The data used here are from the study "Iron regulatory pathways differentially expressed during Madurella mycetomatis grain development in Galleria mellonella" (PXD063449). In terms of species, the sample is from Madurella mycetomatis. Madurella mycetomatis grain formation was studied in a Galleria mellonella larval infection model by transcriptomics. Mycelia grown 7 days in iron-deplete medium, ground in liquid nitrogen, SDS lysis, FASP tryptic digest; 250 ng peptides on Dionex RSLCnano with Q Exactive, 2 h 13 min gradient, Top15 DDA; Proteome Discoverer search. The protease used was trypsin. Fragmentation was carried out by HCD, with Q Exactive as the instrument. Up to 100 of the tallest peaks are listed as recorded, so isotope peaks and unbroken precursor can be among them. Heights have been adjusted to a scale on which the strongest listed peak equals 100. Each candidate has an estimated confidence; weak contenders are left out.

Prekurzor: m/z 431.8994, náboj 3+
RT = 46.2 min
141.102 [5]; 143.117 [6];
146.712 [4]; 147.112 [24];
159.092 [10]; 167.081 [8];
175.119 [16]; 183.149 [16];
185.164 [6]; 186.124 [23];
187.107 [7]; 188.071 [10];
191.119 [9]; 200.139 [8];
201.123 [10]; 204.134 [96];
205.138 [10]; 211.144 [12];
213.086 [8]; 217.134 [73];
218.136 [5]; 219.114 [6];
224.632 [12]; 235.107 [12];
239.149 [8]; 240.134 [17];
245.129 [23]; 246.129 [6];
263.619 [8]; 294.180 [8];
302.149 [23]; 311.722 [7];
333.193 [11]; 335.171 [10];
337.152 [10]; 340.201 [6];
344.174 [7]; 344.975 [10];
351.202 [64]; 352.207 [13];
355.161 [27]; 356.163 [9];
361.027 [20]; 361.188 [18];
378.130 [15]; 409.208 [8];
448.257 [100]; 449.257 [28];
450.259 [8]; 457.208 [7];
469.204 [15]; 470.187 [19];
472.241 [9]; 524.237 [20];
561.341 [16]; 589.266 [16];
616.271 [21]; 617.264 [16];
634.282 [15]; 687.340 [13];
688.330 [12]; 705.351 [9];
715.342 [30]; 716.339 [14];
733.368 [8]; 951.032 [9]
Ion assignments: y1 +K at 147.112; y2 +G at 204.134; y3 +F at 351.202; y4 +P at 448.257; y4^2 at 224.632; y5 +L at 561.341; b5 at 634.282; b8^2 +VLP at 472.241; y2-H2O at 186.124; y2-NH3 at 187.107; y3-H2O at 333.193; b2-H2O at 239.149; b2-NH3 at 240.134; b3-NH3 at 355.161; b4-H2O at 469.204; b4-NH3 at 470.187; b4-H2O^2 at 235.107; b5-H2O at 616.271; b5-NH3 at 617.264; b6-H2O at 715.342; internal-LP-CO at 183.149; internal-LP at 211.144; internal-PF-CO at 217.134; internal-PF at 245.129; internal-PFG at 302.149; internal-DDF at 378.130; y2 13C at 205.138; internal-PF-CO 13C at 218.136; internal-PF 13C at 246.129; y3 13C at 352.207; b3-NH3 13C at 356.163; y4 13C at 449.257; y4 13C2 at 450.259; b6-H2O 13C at 716.339
Proposed peptide: QKDDFVLPFGK
Est. probability: 0.99
Modified residues: none
Monoisotopic mass: 1292.6765 Da
Share of listed intensity explained: 72%
Bond coverage: 6 of 10
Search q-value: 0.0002
Precursor neutral mass: 1292.676 Da